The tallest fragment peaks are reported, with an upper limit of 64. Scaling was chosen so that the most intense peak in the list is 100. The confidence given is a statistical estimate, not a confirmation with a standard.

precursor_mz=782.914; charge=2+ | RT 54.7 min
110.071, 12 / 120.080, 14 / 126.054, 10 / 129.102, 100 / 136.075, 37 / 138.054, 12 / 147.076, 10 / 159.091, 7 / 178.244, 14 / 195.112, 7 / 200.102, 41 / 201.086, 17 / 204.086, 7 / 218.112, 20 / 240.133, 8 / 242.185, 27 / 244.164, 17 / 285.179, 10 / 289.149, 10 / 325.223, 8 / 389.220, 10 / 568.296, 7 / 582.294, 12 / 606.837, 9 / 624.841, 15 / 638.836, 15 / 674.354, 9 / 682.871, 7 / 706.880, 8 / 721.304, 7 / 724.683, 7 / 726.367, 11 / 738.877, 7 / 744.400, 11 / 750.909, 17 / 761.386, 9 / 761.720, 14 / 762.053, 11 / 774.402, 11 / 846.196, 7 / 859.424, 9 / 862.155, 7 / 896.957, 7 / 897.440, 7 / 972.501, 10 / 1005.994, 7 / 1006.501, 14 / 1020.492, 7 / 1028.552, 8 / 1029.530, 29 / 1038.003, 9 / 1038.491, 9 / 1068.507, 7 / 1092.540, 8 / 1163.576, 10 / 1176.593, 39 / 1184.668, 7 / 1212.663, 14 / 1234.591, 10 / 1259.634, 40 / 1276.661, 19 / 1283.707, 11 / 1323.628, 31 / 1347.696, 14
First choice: LKM(ox)FGIDRDAIAQA (secure)
Mods: oxidation on M3
Molecular formula: C68H113N19O21S
Theoretical neutral mass: 1563.8079 Da
Cleavages seen: 11 of 13
Taxon: Homo sapiens
Measured neutral mass: 1563.813 Da
Residues the ladder does not order: R8-D9, Q13-A14
Explained peaks:
  120.080 imm. F
  200.102 y2-H2O
  201.086 y2-NH3
  218.112 y2
  242.185 b2
  289.149 y3
  325.223 b3-CH4SO
  389.220 b3
  582.294 b10 2+
  638.836 b11 2+
  674.354 b12 2+
  726.367 y13 2+
  744.400 y7
  750.909 prec-CH4SO 2+
  774.402 prec-NH3 2+
  859.424 y8
  972.501 y9
  1028.552 b9-CH4SO
  1029.530 y10
  1092.540 b9
  1163.576 b10
  1176.593 y11
  1212.663 b11-CH4SO
  1259.634 b11-NH3
  1276.661 b11
  1283.707 b12-CH4SO
  1323.628 y12
  1347.696 b12

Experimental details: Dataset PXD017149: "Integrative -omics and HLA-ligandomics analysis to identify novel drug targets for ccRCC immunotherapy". The sample under study is from Homo sapiens. Conditions of this sample: material: tumor tissue; clinical group: clear cell renal cell carcinoma; extract: HLA class II peptides (Tü39 and L243 immunoprecipitation). The peptides were measured without protease digestion. Fragmentation was carried out by HCD, with LTQ Orbitrap as the instrument.